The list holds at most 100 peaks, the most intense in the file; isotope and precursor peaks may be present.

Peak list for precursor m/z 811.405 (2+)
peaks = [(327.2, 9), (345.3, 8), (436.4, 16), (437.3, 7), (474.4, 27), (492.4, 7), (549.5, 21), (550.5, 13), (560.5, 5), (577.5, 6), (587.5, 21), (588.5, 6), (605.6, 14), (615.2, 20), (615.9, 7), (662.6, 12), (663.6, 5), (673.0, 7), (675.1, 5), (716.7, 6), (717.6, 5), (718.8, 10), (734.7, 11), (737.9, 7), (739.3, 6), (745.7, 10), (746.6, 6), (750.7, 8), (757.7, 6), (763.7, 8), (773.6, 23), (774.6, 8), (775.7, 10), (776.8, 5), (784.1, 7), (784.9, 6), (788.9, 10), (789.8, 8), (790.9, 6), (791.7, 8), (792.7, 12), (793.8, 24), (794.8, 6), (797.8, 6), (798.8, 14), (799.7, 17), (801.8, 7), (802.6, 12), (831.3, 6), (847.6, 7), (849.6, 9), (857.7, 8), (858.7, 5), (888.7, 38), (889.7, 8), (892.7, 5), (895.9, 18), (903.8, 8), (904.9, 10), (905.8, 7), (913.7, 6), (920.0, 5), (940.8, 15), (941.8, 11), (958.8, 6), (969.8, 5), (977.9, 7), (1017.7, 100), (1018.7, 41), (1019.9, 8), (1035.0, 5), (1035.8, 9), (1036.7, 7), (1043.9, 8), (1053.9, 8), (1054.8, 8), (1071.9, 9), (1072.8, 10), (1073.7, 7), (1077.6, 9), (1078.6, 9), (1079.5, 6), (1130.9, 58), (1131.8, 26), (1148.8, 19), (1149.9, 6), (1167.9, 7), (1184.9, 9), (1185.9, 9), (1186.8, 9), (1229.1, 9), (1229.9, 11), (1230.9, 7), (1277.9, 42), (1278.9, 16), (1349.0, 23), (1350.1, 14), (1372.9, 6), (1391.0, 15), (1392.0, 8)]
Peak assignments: 345.3 [b3 or y3]; 474.4 [b4-H2O or y4]; 492.4 [b4]; 577.5 [a5]; 587.5 [b5-H2O or y5]; 605.6 [b5]; 675.1 [y11 2+]; 718.8 [y12 2+]; 734.7 [b6]; 773.6 [y6]; 774.6 [y6 13C]; 802.6 [precursor-H2O 2+]; 849.6 [b7]; 888.7 [y7]; 889.7 [y7 13C]; 1017.7 [y8]; 1018.7 [y8 13C]; 1035.8 [b8]; 1036.7 [b8 13C]; 1130.9 [y9]; 1131.8 [y9 13C]; 1148.8 [b9]; 1149.9 [b9 13C]; 1277.9 [y10]; 1278.9 [y10 13C]; 1349.0 [y11]; 1350.1 [y11 13C]; 1372.9 [b11-H2O]; 1391.0 [b11]; 1392.0 [b11 13C]
Likeliest peptide: WSAFIEDWIEIGR
ID confidence: 0.99
Modifications: none; Share of listed intensity explained: 49%; Bond coverage: 10 of 12; Protein: Carbonic anhydrase (SELMODRAFT_95906, D8RL10); Protein positions: 127-139

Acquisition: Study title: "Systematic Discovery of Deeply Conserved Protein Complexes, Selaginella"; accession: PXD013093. This sample is of Selaginella moellendorffii origin. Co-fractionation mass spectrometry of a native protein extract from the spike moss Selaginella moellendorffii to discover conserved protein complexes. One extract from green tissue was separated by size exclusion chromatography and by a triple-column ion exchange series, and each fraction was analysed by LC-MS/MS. Conditions of this sample: run type: fraction series; material: green tissue; extract: native protein extract, size exclusion chromatography; fraction: SEC fraction 26. Cleavage enzyme: trypsin. MS instrument: Orbitrap Fusion Lumos. MS2 resolution: low (0.5 m/z tolerance).